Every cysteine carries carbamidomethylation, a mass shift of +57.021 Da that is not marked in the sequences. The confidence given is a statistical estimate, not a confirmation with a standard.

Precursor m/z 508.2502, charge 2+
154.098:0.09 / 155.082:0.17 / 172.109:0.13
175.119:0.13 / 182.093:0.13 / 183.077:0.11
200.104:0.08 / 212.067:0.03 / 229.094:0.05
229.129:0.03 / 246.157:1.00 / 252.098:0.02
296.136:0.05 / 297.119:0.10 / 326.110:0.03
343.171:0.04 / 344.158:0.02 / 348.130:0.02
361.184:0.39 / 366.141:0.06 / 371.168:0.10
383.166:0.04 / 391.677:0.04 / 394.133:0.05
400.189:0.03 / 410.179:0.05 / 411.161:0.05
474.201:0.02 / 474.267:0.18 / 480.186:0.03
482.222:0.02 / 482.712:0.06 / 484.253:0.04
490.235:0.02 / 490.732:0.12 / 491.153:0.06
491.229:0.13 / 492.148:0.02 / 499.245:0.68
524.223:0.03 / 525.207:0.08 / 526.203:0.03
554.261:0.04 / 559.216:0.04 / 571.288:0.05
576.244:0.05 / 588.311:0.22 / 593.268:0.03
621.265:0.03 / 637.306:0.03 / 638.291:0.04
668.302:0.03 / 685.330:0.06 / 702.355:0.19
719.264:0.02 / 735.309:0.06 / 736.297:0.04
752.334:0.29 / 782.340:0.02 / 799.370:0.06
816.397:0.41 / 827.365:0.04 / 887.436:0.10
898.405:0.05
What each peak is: 172.109 is a2; 175.119 is y1; 182.093 is b2-18; 183.077 is b2-17; 200.104 is b2; 229.094 is NN internal; 229.129 is y2-17; 246.157 is y2; 296.136 is b3-18; 297.119 is b3-17; 343.171 is y3-18; 344.158 is y3-17; 361.184 is y3; 400.189 is y7-17^2; 410.179 is b4-18; 411.161 is b4-17; 474.267 is y4; 499.245 is parent-18^2; 524.223 is b5-18; 525.207 is b5-17; 571.288 is y5-17; 588.311 is y5; 637.306 is b6-18; 638.291 is b6-17; 685.330 is y6-17; 702.355 is y6; 752.334 is b7-18; 799.370 is y7-17; 816.397 is y7; 887.436 is y8
Putative peptide: QANNNIDAR
Certainty: 99%
Modifications: none; Monoisotopic mass: 1014.4843 Da; Matched intensity: 74%; From protein: Protocadherin alpha-C2 (PCDHAC2, Q9Y5I4); Taxon: Homo sapiens; Observed mass: 1014.486 Da

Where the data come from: The sample originates from Homo sapiens. The digesting enzyme was trypsin. Fragmentation = HCD.